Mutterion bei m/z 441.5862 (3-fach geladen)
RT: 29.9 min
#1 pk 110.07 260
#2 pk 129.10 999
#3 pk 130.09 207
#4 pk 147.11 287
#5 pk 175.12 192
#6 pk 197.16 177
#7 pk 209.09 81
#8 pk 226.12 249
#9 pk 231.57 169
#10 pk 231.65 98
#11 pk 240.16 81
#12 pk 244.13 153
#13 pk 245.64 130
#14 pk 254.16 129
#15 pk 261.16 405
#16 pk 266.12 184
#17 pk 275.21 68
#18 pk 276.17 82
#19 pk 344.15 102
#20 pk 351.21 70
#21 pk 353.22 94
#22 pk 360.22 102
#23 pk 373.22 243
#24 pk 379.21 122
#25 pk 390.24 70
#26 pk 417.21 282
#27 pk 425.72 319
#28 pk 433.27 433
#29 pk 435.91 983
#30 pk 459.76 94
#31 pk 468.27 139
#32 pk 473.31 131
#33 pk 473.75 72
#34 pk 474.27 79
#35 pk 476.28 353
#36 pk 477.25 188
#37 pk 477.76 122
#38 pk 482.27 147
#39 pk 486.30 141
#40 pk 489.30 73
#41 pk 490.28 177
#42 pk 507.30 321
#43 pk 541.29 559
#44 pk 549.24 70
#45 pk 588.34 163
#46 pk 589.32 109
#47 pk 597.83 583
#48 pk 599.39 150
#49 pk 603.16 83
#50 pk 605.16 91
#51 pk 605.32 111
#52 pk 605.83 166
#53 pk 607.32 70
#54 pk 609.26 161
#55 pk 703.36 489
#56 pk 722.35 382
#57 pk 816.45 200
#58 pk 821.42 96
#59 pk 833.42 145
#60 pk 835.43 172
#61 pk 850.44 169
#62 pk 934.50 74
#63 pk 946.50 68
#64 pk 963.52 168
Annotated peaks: [(147.11, "y1 +K"), (261.16, "y2 +N"), (360.22, "y3 +V"), (473.31, "y4 +I"), (588.34, "y5 +D"), (703.36, "y6 +D"), (816.45, "y7 +I"), (477.25, "y8++ +H"), (541.29, "y10++ +GA"), (597.83, "y11++ +I"), (507.30, "b5"), (254.16, "b5++"), (850.44, "b8 +IDD"), (425.72, "b8++"), (963.52, "b9 +I"), (482.27, "b9++"), (129.10, "y1-H2O"), (130.09, "y1-NH3"), (244.13, "y2-NH3"), (589.32, "y11-NH3++"), (353.22, "b4-NH3"), (490.28, "b5-NH3"), (245.64, "b5-NH3++"), (833.42, "b8-NH3"), (417.21, "b8-NH3++"), (946.50, "b9-NH3"), (473.75, "b9-NH3++"), (435.91, "prec-NH3+++"), (266.12, "internal GAH"), (344.15, "internal IDD"), (379.21, "internal IGAH"), (110.07, "imm(H)")]
Call: KIGAHIDDIVNK (prob. 99%)
Modified residues: none; Calculated mass: 1321.7354 Da; Precursor error: +1.0 ppm; Intensity explained: 65%; Bonds covered: 10 of 11; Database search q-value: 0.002; Measured neutral mass: 1321.737 Da; Residues the ladder does not order: G3-A4

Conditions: The sample comes from Caenorhabditis elegans. Cleavage enzyme: trypsin. The spectra were recorded on Orbitrap Ascend.